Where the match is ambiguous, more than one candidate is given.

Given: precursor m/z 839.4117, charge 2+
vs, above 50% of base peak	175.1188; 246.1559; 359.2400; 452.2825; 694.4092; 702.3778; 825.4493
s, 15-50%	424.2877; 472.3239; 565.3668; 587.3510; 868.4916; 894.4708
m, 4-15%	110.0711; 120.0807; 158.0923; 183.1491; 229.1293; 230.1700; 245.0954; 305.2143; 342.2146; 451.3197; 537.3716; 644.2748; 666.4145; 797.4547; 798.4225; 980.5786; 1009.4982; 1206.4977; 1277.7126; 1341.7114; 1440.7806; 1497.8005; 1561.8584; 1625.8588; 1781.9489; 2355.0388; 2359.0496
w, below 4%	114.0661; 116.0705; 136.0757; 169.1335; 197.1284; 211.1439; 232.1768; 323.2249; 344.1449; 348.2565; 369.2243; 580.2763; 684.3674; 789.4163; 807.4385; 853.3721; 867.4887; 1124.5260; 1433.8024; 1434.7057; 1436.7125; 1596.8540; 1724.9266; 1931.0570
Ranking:
* [TMTpro]-FLEMC[Trioxidation]DDLLAR 90%
PTMs: a TMTpro tag on the N-terminus and trioxidation on C5; Calculated mass: 1676.8074 Da; Mass error: +0.8 ppm; Bond coverage: 10 of 10; Organism: Rattus norvegicus; Measured neutral mass: 1676.809 Da; Stretches of unproven order: none
Peak assignments: 120.08 Imm-F, 158.09 y1-NH3, 175.12 y1, 229.13 y2-NH3, 246.16 y2, 305.21 cleaved tag, 342.21 y3-NH3, 344.14 internal DDL, 359.24 y3, 424.29 a1, 452.28 b1, 472.32 y4, 537.37 a2, 565.37 b2, 587.35 y5, 666.41 a3, 684.37 y6-H2O, 694.41 b3, 702.38 y6, 797.45 a4, 807.44 b4-H2O, 825.45 b4, 853.37 y7, 1206.50 b7

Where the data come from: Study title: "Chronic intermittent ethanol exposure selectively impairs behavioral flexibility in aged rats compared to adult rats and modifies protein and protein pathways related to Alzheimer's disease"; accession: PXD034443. Species: Rattus norvegicus. Protein cleavage by trypsin. Instrument = Q Exactive HF.